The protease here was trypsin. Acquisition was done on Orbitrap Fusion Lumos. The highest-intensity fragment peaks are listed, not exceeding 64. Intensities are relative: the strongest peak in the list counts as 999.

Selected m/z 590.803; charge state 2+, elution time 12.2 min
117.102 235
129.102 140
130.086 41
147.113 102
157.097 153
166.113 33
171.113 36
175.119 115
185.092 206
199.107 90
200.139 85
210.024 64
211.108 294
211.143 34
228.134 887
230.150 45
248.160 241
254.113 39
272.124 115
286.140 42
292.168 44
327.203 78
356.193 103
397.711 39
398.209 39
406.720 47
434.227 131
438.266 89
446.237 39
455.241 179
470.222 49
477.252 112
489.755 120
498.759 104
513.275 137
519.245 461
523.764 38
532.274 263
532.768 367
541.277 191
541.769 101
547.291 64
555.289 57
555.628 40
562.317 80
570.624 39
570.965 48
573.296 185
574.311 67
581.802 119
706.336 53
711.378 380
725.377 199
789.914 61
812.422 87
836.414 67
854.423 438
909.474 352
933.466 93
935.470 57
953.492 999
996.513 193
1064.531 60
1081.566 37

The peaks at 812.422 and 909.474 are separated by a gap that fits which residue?
The step is 97.052; proline (P) has residue mass 97.053 and matches it.

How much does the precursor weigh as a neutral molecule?
With 1.00728 as the proton mass, (m/z − 1.00728) × 2 = 1179.591 Da.

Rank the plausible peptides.
SPSPTPTPGPSR (99%)

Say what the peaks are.
175.119 → y1
513.275 → y5
711.378 → y7
356.193 → y7^2
812.422 → y8
406.720 → y8^2
909.474 → y9
455.241 → y9^2
996.513 → y10
498.759 → y10^2
547.291 → y11^2
185.092 → b2
272.124 → b3
470.222 → b5
398.209 → y4-H2O
397.711 → y8-H2O^2
446.237 → y9-H2O^2
489.755 → y10-H2O^2
254.113 → b3-H2O
157.097 → a2
581.802 → p-H2O^2
286.140 → internal SPT
Probable second peptide in the scan: VQVEYKGETK (2+), giving y1 147.113, b2 228.134, y2 248.160, b3 327.203, y4 434.227, y5 562.317, y7 854.423, b8 933.466, y8 953.492